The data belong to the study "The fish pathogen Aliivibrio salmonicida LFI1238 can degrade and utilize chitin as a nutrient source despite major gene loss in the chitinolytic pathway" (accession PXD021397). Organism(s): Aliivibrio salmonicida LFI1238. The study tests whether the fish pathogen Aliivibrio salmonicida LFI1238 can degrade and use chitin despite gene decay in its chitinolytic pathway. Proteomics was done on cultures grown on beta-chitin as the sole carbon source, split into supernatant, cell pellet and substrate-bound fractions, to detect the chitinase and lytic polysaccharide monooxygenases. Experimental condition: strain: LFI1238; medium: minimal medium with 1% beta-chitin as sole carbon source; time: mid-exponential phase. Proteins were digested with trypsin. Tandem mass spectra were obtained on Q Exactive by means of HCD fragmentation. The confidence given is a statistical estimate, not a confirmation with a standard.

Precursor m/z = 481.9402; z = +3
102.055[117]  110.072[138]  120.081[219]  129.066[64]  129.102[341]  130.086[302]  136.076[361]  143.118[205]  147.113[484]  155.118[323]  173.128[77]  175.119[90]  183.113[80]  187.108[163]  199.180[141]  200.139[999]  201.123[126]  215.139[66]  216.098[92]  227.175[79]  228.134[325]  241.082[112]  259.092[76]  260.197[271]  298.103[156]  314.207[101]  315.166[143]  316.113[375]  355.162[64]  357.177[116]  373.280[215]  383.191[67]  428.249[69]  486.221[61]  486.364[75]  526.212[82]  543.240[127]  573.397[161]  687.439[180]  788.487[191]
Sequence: [Carbamidomethyl]-GIEEGITNSILIK - moderate
Neutral mass: 1442.799 Da
Fragment matches:
immonium E 102.055
y(1)-H2O+ 129.102
y(1)-NH3+ 130.086
y(1)+ 147.113
int SI-CO 173.128
int SI-H2O 183.113
int IL-CO 199.180
a(2)+ 200.139
int SI 201.123
int IT 215.139
int TN 216.098
int IL 227.175
b(2)+ 228.134
int EE-H2O 241.082
int EE 259.092
y(2)+ 260.197
int EEG-H2O 298.103
int SIL 314.207
int NSI 315.166
int EEG 316.113
b(3)+ 357.177
y(3)+ 373.280
int NSIL 428.249
b(4)+ 486.221
y(4)+ 486.364
b(5)+ 543.240
y(5)+ 573.397
y(6)+ 687.439
y(7)+ 788.487